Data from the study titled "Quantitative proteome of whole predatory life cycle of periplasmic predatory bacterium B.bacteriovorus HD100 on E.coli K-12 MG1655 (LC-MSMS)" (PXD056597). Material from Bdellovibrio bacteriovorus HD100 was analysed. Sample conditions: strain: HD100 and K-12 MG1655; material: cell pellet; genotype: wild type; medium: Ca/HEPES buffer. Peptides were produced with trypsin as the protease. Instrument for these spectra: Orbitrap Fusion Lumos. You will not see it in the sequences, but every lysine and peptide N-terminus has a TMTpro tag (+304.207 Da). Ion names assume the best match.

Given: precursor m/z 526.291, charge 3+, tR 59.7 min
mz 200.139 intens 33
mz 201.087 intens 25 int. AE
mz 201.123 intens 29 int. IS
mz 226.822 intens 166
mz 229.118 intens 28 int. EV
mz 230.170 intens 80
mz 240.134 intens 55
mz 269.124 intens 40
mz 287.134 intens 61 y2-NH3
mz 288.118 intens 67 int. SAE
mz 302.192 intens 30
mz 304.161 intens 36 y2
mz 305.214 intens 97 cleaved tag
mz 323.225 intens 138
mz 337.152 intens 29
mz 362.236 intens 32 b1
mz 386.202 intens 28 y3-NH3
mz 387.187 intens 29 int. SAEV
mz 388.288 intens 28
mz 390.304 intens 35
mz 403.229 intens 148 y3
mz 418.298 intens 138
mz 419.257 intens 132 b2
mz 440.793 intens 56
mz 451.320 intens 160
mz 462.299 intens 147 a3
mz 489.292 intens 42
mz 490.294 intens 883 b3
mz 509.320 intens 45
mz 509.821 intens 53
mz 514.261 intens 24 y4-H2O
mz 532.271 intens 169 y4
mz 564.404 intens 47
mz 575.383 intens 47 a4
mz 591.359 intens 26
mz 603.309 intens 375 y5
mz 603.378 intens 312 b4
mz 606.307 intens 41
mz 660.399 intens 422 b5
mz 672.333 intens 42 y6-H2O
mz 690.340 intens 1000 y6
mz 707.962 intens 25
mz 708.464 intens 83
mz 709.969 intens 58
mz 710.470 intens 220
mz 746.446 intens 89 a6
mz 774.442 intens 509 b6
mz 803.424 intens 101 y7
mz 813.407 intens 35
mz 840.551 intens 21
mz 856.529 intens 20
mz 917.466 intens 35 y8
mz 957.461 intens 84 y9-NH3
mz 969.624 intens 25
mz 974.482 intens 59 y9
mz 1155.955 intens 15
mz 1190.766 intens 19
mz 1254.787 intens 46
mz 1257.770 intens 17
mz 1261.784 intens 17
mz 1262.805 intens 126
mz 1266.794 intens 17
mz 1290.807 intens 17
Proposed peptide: GGALGNISAEVER
Confidence: 99%
Other possibilities: nothing close
Modifications: only the fixed ones
Molecular formula: C60[13C]7H114N18[15N]2O23
Matched intensity: 71%
Bond coverage: 11 of 12
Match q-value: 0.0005
Protein: NolG efflux transporter (nolG, Q6MM46)
Location: 817-829
Organism: Bdellovibrio bacteriovorus
Observed mass: 1575.851 Da
Order not fixed by the main ion series: E12-R13